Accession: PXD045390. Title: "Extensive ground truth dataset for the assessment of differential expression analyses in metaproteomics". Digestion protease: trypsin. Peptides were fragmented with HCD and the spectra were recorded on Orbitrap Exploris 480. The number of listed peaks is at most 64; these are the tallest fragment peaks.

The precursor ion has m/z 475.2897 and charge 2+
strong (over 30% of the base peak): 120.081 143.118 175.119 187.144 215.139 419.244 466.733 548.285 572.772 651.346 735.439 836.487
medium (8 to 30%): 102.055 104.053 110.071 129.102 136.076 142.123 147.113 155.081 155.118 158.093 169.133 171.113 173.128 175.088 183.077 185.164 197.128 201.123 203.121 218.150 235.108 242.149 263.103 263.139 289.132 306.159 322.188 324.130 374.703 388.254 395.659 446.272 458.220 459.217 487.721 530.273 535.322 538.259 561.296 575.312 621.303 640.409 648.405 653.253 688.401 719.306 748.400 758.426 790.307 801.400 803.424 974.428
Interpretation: LTSLFGIAK (confident)
Calculated mass: 948.5644 Da
Explained intensity: 27%
Backbone bonds with an ion: 7 of 8
Observed mass: 948.565 Da
Labelled peaks:
- 735.439: y7
- 120.081: imm F
- 187.144: a2
- 836.487: y8
- 215.139: b2
- 129.102: y1-H2O
- 535.322: y5
- 147.113: y1
- 197.128: b2-H2O
- 218.150: y2
- 201.123: y2-NH3
- 388.254: y4
- 648.405: y6
Likely also present: AVALHGDHLDDPLEIMR (4+, m/z 476.24): b2 171.113, y1 175.119, b3 242.149, y2 306.159, y3 419.244, y4 548.285, y6 758.426, b8 801.400